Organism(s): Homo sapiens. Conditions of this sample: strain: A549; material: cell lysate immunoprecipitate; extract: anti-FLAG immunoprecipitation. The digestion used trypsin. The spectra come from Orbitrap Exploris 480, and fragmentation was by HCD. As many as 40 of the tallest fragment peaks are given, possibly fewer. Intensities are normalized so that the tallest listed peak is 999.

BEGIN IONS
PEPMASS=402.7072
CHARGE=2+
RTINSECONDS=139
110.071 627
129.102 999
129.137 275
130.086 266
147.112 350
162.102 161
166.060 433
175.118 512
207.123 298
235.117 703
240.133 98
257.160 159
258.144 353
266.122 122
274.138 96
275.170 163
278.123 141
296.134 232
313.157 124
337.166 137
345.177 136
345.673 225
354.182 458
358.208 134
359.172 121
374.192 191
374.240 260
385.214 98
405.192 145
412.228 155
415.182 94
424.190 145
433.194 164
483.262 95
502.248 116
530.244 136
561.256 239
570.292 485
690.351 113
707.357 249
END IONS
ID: PHSAHQK
Confidence: confident
Error: -5.0 ppm | Explained intensity: 65% | Bond coverage: 6 of 6 | Source protein: Large ribosomal subunit protein eL14 (RPL14, P50914) | Position in protein: 65-71 | Organism: Homo sapiens | Measured neutral mass: 803.400 Da | Termini: one end was not made by the enzyme
Peak annotations:
y1	147.11
y2	275.17
y3	412.23
y4	483.26
y5	570.29
y6	707.36
y6^2+	354.18
b2	235.12
b5	530.24
y1-18	129.10
y1-17	130.09
y2-18	257.16
y2-17	258.14
y6-18^2+	345.18
a2	207.12
a5	502.25
int. HQ	266.12
int. HSA-18	278.12
int. HSA	296.13
int. SAHQ	424.19
int. HSAH	433.19
H immonium	110.07